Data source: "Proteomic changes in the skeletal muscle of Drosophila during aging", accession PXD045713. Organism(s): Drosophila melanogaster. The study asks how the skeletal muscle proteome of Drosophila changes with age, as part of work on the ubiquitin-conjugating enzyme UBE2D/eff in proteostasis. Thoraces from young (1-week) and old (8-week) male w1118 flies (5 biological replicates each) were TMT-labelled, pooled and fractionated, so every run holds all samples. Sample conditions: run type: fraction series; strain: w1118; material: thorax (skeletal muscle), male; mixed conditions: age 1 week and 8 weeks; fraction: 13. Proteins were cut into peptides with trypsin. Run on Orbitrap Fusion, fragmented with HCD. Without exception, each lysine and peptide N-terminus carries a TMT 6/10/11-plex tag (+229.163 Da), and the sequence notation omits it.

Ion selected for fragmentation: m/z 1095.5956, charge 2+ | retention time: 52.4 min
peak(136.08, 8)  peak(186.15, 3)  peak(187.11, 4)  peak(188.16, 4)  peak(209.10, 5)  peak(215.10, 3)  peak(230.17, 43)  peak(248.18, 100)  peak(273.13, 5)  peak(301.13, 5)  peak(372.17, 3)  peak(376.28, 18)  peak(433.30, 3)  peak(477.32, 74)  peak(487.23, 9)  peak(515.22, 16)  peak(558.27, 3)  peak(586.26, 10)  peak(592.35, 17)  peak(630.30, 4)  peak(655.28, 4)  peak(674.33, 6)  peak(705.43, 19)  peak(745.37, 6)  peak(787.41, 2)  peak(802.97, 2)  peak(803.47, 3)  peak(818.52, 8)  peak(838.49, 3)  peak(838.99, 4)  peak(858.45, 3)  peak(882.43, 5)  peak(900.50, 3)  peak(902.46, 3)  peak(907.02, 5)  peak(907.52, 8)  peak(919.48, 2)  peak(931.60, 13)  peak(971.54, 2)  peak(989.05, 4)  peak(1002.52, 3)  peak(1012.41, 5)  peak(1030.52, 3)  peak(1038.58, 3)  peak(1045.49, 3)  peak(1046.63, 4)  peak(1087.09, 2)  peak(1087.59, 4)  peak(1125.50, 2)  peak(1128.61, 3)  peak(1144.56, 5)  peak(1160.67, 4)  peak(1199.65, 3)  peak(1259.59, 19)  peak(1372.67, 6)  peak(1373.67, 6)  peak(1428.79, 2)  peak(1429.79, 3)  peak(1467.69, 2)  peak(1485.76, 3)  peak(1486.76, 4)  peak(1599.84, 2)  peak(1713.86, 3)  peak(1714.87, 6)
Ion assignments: 376.28 (y1 +K) | 477.32 (y2 +T) | 592.35 (y3 +D) | 705.43 (y4 +L) | 818.52 (y5 +I) | 931.60 (y6 +L) | 1046.63 (y7 +D) | 1160.67 (y8 +N) | 902.46 (b6) | 1030.52 (b7 +Q) | 1144.56 (b8 +N) | 1259.59 (b9 +D) | 630.30 (b9++) | 1372.67 (b10 +L) | 1485.76 (b11 +I) | 1713.86 (b13 +LD) | 1428.79 (y11-H2O) | 1002.52 (a7) | 1087.09 (p-NH3++) | 209.10 (internal HA) | 273.13 (internal YH-CO) | 301.13 (internal YH) | 372.17 (internal YHA) | 136.08 (imm. Y) | 230.17 (tag ion) | 1087.59 (p-NH3++ isotope) | 1373.67 (b10 isotope) | 1429.79 (y11-H2O isotope) | 1486.76 (b11 isotope) | 1714.87 (b13 isotope)
Likeliest peptide: DVYHASQNDLILDTK
Reliability: 99%
Modifications: only the fixed ones | Formula: C91[13C]8H158N22[15N]2O31 | Error: +1.5 ppm | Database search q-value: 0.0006 | Species: Drosophila melanogaster | Neutral mass: 2189.177 Da